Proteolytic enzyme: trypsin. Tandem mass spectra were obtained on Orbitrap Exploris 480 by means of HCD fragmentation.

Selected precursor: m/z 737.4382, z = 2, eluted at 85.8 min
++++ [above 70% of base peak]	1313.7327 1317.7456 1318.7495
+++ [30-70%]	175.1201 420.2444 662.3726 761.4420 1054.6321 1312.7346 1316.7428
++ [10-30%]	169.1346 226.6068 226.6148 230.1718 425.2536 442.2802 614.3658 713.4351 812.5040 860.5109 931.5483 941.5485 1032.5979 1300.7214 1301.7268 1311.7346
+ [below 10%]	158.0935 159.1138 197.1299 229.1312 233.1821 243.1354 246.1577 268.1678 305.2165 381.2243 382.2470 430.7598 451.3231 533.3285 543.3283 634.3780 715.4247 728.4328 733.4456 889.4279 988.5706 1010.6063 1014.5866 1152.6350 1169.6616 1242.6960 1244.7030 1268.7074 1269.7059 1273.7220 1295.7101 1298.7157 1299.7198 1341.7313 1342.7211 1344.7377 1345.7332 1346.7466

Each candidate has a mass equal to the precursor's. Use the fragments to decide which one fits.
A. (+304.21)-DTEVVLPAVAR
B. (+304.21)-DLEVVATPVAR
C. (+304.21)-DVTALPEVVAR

B - (+304.21)-DLEVVATPVAR. The matched b and y ions number 4 for A, 16 for B and 4 for C.

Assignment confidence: near certain
Peak labels: {"1054.6321": "y10", "175.1201": "y1", "761.4420": "b4", "662.3726": "b3", "420.2444": "b1", "812.5040": "y8", "860.5109": "b5", "442.2802": "y4", "425.2536": "y4-NH3", "931.5483": "b6", "713.4351": "y7", "1032.5979": "b7", "614.3658": "y6", "941.5485": "y9", "229.1312": "y2-NH3", "268.1678": "internal PVA", "543.3283": "y5", "305.2165": "whole tag", "728.4328": "precursor-H2O++", "533.3285": "b2", "158.0935": "y1-NH3", "1014.5866": "b7-H2O", "733.4456": "a4", "246.1577": "y2", "634.3780": "a3"}